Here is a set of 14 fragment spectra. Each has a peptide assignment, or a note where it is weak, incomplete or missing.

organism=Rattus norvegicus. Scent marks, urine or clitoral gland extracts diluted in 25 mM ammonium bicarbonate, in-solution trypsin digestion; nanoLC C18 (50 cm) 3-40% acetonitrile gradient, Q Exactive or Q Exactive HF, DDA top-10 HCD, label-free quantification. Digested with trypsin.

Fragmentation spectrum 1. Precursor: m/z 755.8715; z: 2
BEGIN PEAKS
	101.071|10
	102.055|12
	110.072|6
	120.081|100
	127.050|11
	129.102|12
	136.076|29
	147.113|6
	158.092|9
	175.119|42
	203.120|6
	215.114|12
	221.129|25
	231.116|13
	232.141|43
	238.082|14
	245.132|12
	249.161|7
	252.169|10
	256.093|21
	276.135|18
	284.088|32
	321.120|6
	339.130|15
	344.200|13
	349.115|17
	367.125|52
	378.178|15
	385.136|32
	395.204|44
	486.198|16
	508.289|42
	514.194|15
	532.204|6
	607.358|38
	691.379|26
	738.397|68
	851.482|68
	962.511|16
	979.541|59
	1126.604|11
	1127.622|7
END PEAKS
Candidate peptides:
1) N(-17.03)GETFQLMVLYGR - 0.70
Assigned peaks:
101.07  immonium Q
102.06  immonium E
120.08  immonium F
127.05  a2
136.08  immonium Y
158.09  y1-NH3
175.12  y1
203.12  int(MV-CO)
215.11  y2-NH3
231.12  int(MV)
232.14  y2
245.13  int(LM)
256.09  a3
276.14  int(FQ)
284.09  b3
344.20  int(LMV)
367.13  b4-H2O
378.18  y3-NH3
385.14  b4
395.20  y3
508.29  y4
514.19  b5-H2O
532.20  b5
607.36  y5
738.40  y6
851.48  y7
962.51  y8-NH3
979.54  y8
1126.60  y9

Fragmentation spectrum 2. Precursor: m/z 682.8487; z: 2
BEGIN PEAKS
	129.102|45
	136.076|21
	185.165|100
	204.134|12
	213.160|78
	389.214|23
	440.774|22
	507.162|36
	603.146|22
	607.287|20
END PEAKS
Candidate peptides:
1) VLLATMESMNAGK - 0.90
Assigned peaks:
129.10  y1-H2O
185.17  a2
204.13  y2
213.16  b2
389.21  y4
607.29  y6

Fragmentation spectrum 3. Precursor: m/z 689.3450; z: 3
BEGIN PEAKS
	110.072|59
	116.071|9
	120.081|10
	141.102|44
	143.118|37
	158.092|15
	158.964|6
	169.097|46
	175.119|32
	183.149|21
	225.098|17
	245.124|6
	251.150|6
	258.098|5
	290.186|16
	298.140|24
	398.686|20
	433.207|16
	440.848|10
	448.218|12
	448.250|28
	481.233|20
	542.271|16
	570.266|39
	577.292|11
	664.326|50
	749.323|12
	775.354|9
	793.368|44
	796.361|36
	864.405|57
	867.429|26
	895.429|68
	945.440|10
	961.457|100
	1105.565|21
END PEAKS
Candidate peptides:
1) (+57.02)-LFDHPEVPIPAESESVSR - 0.70
Assigned peaks:
110.07  immonium H
120.08  immonium F
141.10  int(PA-CO)
143.12  a1
158.09  y1-NH3
169.10  int(PA)
175.12  y1
245.12  y2-NH3
290.19  a2
298.14  int(PAE)
398.69  b6(2+)
433.21  b3
448.22  b7(2+)
448.25  y4
481.23  y9(2+)
542.27  a4
570.27  b4
577.29  y5
664.33  y6
775.35  y7-H2O
793.37  y7
796.36  b6
864.41  y8
867.43  a7
895.43  b7
961.46  y9
1105.57  b9

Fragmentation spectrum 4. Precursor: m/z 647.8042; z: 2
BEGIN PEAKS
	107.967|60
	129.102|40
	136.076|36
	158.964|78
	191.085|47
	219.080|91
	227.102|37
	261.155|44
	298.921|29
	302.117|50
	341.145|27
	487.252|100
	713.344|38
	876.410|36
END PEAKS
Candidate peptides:
1) M(+15.99)ATVYPEPQ(+0.98)NK - 0.90
2) M(+15.99)ATVYPEPQN(+0.98)K - 0.05
Assigned peaks (first sequence):
129.10  y1-H2O
136.08  immonium Y
191.09  a2
219.08  b2
227.10  int(PE)
261.16  y2
302.12  b3-H2O
341.15  int(PQ(+0.98)N)
487.25  y4
713.34  y6
876.41  y7

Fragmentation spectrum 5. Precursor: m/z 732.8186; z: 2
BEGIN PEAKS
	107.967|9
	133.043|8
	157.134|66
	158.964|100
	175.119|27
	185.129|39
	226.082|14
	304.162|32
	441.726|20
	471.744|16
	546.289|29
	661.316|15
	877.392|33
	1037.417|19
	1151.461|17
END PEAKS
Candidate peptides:
1) ALENC(+57.02)SEDLQ(+0.98)ER - 0.98
Assigned peaks:
133.04  immonium C(cam)
157.13  a2
175.12  y1
185.13  b2
304.16  y2
546.29  y4
661.32  y5
877.39  y7
1037.42  y8
1151.46  y9

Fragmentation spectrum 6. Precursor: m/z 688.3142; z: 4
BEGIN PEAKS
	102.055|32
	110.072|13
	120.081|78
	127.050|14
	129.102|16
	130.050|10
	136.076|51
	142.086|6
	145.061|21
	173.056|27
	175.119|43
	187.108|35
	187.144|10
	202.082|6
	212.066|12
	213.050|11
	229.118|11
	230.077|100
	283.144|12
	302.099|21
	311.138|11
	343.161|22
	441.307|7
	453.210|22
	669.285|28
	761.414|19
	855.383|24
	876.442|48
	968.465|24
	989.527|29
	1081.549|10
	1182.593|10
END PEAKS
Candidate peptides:
1) DGEYFVEHDGGNTFTILK(+58.01)TDYDR - 0.40
Assigned peaks:
102.06  immonium E
110.07  immonium H
120.08  immonium F
136.08  immonium Y
145.06  a2
173.06  b2
175.12  y1
229.12  int(VE)
230.08  int(DGG)
283.14  int(YF-CO)
302.10  b3
311.14  int(YF)
453.21  y3
669.29  y5
855.38  y6
968.47  y7
1081.55  y8
1182.59  y9

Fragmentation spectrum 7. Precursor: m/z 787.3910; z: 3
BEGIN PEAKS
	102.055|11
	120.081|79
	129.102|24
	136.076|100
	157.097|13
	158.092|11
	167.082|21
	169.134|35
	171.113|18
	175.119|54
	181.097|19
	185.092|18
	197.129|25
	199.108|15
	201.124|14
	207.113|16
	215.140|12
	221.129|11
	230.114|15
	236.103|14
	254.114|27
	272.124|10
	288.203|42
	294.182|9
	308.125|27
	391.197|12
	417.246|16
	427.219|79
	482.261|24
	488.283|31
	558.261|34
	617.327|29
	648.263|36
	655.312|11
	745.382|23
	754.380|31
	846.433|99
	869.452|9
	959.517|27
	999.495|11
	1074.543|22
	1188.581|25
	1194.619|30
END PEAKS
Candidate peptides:
1) PTLDMPVPSSFNDITQEAELR - 0.99
Assigned peaks:
102.06  immonium E
120.08  immonium F
157.10  int(PS-CO)
158.09  y1-NH3
167.08  int(PS-H2O)
169.13  int(PV-CO)
171.11  a2
175.12  y1
181.10  b2-H2O
185.09  int(PS)
197.13  int(PV)
199.11  b2
215.14  int(TL)
230.11  int(TQ)
254.11  int(PSS-H2O)
272.12  int(PSS)
288.20  y2
294.18  b3-H2O
417.25  y3
427.22  b4
488.28  y4
558.26  b5
617.33  y5
648.26  int(PSSFND)
655.31  b6
745.38  y6
754.38  b7
846.43  y7
959.52  y8
1074.54  y9
1188.58  y10

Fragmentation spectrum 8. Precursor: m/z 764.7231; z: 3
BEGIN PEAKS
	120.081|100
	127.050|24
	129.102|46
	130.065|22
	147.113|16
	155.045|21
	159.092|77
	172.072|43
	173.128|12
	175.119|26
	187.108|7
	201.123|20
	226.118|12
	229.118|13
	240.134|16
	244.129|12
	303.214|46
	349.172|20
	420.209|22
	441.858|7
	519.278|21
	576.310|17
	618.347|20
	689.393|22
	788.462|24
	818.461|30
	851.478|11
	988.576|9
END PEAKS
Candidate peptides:
1) GNLDVDKLNGDWFSIVVASDK - 0.85
Assigned peaks:
120.08  immonium F
129.10  y1-H2O
147.11  y1
155.05  b2-NH3
159.09  immonium W
172.07  b2
173.13  int(SI-CO)
201.12  int(SI)
229.12  int(LD)
244.13  y2-H2O
349.17  y3
420.21  y4
519.28  y5
576.31  y10(2+)
618.35  y6
818.46  y8

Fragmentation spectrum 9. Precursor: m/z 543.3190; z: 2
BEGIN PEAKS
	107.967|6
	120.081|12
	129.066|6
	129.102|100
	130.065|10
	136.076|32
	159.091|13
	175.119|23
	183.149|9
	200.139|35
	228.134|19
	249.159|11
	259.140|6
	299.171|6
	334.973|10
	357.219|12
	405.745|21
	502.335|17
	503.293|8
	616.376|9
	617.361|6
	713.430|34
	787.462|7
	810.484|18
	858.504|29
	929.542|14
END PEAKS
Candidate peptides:
1) (+57.02)-VAAAVDLITR - 0.85
Assigned peaks:
129.10  a1
175.12  y1
200.14  a2
228.13  b2
259.14  y2-NH3
299.17  b3
502.34  y4
617.36  y5
787.46  y7
858.50  y8
929.54  y9

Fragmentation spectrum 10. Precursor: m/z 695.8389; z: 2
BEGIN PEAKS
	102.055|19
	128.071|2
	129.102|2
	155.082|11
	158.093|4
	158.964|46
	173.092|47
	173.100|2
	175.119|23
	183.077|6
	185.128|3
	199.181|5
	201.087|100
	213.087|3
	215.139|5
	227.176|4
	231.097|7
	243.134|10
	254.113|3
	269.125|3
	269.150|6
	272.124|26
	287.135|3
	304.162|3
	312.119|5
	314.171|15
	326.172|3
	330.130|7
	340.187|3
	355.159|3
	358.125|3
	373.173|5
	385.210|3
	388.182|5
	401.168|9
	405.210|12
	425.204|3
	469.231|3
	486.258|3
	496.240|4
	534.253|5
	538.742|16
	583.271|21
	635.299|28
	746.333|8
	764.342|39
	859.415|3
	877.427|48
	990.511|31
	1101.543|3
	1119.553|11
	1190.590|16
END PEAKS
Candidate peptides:
1) AEAELLQ(+0.98)TETER - 0.99
Assigned peaks:
102.06  immonium E
158.09  y1-NH3
173.09  a2
175.12  y1
183.08  b2-H2O
199.18  int(LL-CO)
201.09  b2
213.09  int(Q(+0.98)T-H2O)
215.14  int(EL-CO)
227.18  int(LL)
231.10  int(Q(+0.98)T)
243.13  int(EL)
254.11  b3-H2O
272.12  b3
287.14  y2-NH3
304.16  y2
312.12  int(EAE-H2O)
314.17  int(AEL)
330.13  int(EAE)
373.17  a4
388.18  y3-NH3
401.17  b4
405.21  y3
496.24  b5-H2O
534.25  y4
635.30  y5
746.33  y6-H2O
764.34  y6
859.42  y7-H2O
877.43  y7
990.51  y8
1101.54  y9-H2O
1119.55  y9
1190.59  y10

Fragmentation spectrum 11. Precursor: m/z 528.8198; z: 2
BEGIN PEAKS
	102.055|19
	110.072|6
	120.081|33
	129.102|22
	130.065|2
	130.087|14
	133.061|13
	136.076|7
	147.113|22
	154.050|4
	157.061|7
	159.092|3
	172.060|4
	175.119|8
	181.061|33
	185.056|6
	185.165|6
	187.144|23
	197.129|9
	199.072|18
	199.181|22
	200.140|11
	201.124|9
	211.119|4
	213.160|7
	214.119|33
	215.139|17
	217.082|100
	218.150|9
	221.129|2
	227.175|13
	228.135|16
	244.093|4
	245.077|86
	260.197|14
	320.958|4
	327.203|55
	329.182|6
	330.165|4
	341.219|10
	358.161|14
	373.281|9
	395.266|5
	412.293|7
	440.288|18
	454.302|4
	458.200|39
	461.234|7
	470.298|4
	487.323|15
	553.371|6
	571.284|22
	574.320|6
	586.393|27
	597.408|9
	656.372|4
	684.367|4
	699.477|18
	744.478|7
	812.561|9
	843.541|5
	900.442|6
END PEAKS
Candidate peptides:
1) DQ(+0.98)LIVNLLK - 0.99
Assigned peaks:
129.10  y1-H2O
130.09  y1-NH3
147.11  y1
217.08  a2
245.08  b2
260.20  y2
327.20  int(IVN)
330.17  a3
341.22  int(NLL)
358.16  b3
373.28  y3
440.29  int(LIVN)
470.30  y4-NH3
487.32  y4
586.39  y5
699.48  y6
812.56  y7

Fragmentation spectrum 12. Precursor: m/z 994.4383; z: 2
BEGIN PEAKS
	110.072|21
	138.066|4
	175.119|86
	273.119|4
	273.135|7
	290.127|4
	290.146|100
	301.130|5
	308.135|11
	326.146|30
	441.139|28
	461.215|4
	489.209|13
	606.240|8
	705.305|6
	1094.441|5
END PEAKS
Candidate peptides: unidentified

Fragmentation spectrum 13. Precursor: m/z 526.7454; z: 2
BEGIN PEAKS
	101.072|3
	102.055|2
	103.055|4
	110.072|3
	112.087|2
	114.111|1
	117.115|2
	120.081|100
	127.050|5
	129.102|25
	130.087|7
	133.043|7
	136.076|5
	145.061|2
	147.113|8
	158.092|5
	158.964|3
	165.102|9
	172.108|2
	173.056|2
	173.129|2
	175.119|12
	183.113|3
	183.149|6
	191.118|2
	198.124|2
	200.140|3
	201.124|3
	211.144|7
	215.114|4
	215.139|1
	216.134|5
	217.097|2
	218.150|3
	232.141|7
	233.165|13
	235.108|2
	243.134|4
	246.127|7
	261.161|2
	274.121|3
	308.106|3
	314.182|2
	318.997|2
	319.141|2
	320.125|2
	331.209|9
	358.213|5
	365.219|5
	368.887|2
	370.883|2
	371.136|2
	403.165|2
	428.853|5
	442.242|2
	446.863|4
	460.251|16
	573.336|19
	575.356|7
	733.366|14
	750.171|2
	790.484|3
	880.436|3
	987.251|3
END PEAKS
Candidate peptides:
1) GDFC(+57.02)IQ(+0.98)VGR - 0.99
Assigned peaks:
112.09  immonium R-NH3
120.08  immonium F
133.04  immonium C(cam)
145.06  a2
158.09  y1-NH3
173.06  b2
175.12  y1
215.11  y2-NH3
215.14  int(IQ(+0.98)-CO)
232.14  y2
243.13  int(IQ(+0.98))
246.13  int(C(+57.02)I-CO)
274.12  int(C(+57.02)I)
308.11  int(FC(+57.02))
314.18  y3-NH3
320.13  b3
331.21  y3
403.17  int(C(+57.02)IQ(+0.98))
442.24  y4-H2O
460.25  y4
573.34  y5
733.37  y6
880.44  y7

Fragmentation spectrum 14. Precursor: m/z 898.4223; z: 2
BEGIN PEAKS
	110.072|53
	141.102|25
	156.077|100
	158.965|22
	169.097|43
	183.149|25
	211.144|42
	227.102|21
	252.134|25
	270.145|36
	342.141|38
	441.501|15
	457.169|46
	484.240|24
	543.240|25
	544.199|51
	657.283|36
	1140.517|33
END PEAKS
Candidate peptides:
1) LPATSGEPESAVISN(+0.98)GEH - 0.90
Assigned peaks:
110.07  immonium H
141.10  int(PA-CO)
156.08  y1
169.10  int(PA)
183.15  a2
211.14  b2
227.10  int(EP)
252.13  int(PAT-H2O)
270.15  int(PAT)
342.14  y3
457.17  y4
484.24  int(PESAV)
543.24  int(PATSGE)
544.20  y5
657.28  y6
1140.52  y11